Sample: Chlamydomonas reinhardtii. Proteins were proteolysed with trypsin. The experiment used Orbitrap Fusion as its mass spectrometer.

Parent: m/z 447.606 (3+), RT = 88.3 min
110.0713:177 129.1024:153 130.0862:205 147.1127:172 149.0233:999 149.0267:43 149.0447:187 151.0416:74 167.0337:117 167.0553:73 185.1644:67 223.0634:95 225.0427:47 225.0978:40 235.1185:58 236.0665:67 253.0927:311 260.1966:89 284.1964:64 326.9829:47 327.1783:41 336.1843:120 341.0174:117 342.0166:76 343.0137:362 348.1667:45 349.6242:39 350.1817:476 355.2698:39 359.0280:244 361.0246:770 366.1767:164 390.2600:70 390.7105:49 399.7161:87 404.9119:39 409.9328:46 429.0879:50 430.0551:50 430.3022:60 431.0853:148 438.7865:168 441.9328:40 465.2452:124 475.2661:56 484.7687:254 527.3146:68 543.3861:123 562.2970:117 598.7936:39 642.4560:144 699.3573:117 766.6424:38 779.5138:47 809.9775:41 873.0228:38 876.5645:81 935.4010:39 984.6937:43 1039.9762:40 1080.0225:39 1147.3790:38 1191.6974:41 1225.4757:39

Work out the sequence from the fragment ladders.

Taking the precursor at m/z 447.606 with its charge of 3+, we get a neutral mass of 1339.796 Da.

Start at 19.018 (water plus a proton) and follow the y series from the C-terminus:
y1 147.1127: +128.0949 = K
y2 260.1966: +113.0839 = L/I
y4 430.3022: +170.1056 = tentatively A + V, or G + L/I, order unknown
y5 543.3861: +113.0839 = L/I
y6 642.4560: +99.0699 = V
y7 779.5138: +137.0578 = H
y8 876.5645: +97.0507 = P
MH+ minus the last y ion: 464.24 = residues not identified by this step

b series, read from the N-terminus, starting from a proton (1.007):
b2 253.0927: +252.0854 = tentatively D + H, order unknown
b3 366.1767: +113.0840 = L/I
b4 465.2452: +99.0685 = V
b5 562.2970: +97.0518 = P
b6 699.3573: +137.0603 = H

Sequence with mass gaps: <gap 252.0854>LVPHVL<gap 170.1056>LK. Leu and Ile weigh the same, so both are written L.

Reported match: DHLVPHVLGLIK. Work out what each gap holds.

The gap of 252.0854 is DH, calculated 252.086.
The gap of 170.1056 is GL, calculated 170.106.
The peptide's calculated mass is 1339.798 Da.

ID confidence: near certain, 99%
Fragment matches:
147.11 → y1
260.20 → y2
430.30 → y4
543.39 → y5
642.46 → y6
779.51 → y7
390.26 → y7^2
876.56 → y8
438.79 → y8^2
253.09 → b2
366.18 → b3
465.25 → b4
562.30 → b5
699.36 → b6
350.18 → b6^2
399.72 → b7^2
484.77 → b9^2
129.10 → y1-H2O
130.09 → y1-NH3
355.27 → y3-H2O
348.17 → b3-H2O
390.71 → b7-H2O^2
225.10 → a2
441.93 → parent-NH3^3
284.20 → int. LGL
110.07 → H immonium